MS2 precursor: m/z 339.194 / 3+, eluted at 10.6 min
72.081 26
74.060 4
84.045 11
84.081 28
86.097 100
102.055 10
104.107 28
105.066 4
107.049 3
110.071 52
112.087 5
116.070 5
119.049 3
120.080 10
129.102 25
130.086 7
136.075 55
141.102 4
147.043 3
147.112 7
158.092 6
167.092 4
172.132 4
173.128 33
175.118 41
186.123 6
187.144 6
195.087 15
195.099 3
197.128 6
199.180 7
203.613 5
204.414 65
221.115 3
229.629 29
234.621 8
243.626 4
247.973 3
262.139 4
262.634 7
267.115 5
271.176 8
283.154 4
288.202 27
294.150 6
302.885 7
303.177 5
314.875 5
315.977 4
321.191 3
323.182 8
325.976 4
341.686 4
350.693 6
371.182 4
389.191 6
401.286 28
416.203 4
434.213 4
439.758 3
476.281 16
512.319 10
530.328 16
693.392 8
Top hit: HGKYELLR
Confidence: 99%
Mods: none
Elemental formula: C46H74N14O12
Theoretical neutral mass: 1014.5611 Da
Intensity explained: 54%
Species: Mus musculus
Residues whose order the peaks leave open: none
Fragment assignments: 84.045 = imm. E-18 | 84.081 = imm. K-17 | 86.097 = imm. L/I | 102.055 = imm. E | 110.071 = imm. H | 112.087 = imm. R-17 | 136.075 = imm. Y | 158.092 = y(1)-17 | 167.092 = a(2) | 175.118 = y(1) | 186.123 = internal GK | 195.087 = b(2) | 234.621 = b(4)-18(2+) | 243.626 = b(4)(2+) | 271.176 = y(2)-17 | 288.202 = y(2) | 323.182 = b(3) | 401.286 = y(3) | 439.758 = y(7)(2+) | 512.319 = y(4)-18 | 530.328 = y(4) | 693.392 = y(5)

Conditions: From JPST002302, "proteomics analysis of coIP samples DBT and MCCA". Organism(s): Mus musculus. Experimental condition: genotype: wild type; treatment: IgG control pull-down. Enzymatic digestion was performed using trypsin. Spectra were acquired by HCD fragmentation; the instrument was Q Exactive.